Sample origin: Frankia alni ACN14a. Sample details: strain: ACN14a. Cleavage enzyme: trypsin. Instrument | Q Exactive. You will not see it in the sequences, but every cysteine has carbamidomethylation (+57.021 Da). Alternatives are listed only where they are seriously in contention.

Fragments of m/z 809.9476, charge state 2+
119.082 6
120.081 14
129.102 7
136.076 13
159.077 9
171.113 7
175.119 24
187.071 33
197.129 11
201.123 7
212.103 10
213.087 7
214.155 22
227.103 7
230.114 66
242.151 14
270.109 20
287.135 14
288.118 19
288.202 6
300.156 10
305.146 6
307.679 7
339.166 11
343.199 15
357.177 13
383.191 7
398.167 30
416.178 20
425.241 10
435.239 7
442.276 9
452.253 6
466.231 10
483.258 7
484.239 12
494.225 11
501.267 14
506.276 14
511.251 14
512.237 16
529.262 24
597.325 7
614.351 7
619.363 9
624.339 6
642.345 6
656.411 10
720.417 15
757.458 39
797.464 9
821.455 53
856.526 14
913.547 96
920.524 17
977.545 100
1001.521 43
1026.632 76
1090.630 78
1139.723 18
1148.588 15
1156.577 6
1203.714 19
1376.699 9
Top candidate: GETQILGVTTLAM[Oxidation]LR [0.99]
Modifications: oxidation on M13
Precursor mass error: +2.9 ppm
Explained intensity: 77%
Protein's organism: Frankia alni
Peak assignments:
977.545 → y9
913.547 → y9-64
1090.630 → y10
1026.632 → y10-64
230.114 → int. TQ
821.455 → y7
757.458 → y7-64
187.071 → b2
398.167 → b4-18
529.262 → b5
175.119 → y1
214.155 → int. QI-28
270.109 → b3-18
416.178 → b4
288.118 → b3
1203.714 → y11
1139.723 → y11-64
920.524 → y8
512.237 → b5-17
343.199 → int. TQI
856.526 → y8-64
506.276 → y4
242.151 → int. QI
511.251 → b5-18
501.267 → a5
212.103 → int. TQ-18
656.411 → y6-64
442.276 → y4-64
619.363 → y5
159.077 → a2
201.123 → int. VT
435.239 → y3
614.351 → a6
171.113 → int. LG
288.202 → y2
642.345 → b6
452.253 → y8-17^2
624.339 → b6-18